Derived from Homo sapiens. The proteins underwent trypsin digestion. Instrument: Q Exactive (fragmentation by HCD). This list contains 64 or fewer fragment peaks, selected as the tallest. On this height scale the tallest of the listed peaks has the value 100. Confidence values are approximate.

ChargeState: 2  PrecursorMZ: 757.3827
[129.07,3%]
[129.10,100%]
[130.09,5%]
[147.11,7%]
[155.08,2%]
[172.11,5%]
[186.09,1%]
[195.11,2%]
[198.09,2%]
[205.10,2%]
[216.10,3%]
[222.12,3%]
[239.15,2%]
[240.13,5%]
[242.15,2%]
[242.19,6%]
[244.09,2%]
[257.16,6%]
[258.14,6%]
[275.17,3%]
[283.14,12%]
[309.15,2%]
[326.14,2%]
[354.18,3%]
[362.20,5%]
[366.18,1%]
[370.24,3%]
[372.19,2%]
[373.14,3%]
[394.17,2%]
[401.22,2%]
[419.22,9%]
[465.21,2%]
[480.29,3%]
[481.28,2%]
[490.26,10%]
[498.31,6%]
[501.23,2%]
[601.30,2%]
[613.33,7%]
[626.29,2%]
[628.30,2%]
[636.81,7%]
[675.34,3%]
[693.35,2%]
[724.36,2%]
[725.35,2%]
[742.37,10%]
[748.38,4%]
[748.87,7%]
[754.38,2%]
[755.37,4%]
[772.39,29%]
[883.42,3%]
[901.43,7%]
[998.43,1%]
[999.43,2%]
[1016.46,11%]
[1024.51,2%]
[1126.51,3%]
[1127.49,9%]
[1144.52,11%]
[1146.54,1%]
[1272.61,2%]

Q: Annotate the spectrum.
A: y1 +K = 147.11, y2 +Q = 275.17, y3 +S = 362.20, y4 +G = 419.22, y5 +A = 490.26, y7 +GQ = 675.34, y8 +P = 772.39, y9 +E = 901.43, y10 +D = 1016.46, y11 +Q = 1144.52, y12 +K = 1272.61, y12²⁺ = 636.81, y13²⁺ +L = 693.35, b2 +AG = 129.07, b3 +L = 242.15, b4 +K = 370.24, b5 +Q = 498.31, b6 +D = 613.33, b7 +E = 742.37, b10 +PGQ = 1024.51, y1-H2O = 129.10, y1-NH3 = 130.09, y2-H2O = 257.16, y2-NH3 = 258.14, y4-H2O = 401.22, y6-NH3 = 601.30, y8-H2O = 754.38, y8-NH3 = 755.37, y9-H2O = 883.42, y10-NH3 = 999.43, y11-H2O = 1126.51, y11-NH3 = 1127.49, y12-NH3²⁺ = 628.30, b5-H2O = 480.29, b5-NH3 = 481.28, b7-H2O = 724.36, b7-NH3 = 725.35, prec-H2O²⁺ = 748.38, prec-NH3²⁺ = 748.87, internal-PG = 155.08, internal-GQ = 186.09, internal-SQ-H2O = 198.09, internal-SQ = 216.10, internal-LK = 242.19, internal-QD = 244.09, internal-PGQ = 283.14, internal-PGQA = 354.18, internal-KQD = 372.19, internal-QDE = 373.14, internal-KQDE = 501.23

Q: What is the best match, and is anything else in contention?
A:
1. AGLKQDEPGQAGSQK, 99%

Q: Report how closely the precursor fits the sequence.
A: Against the calculated m/z of 757.3839, the error is -1.6 ppm.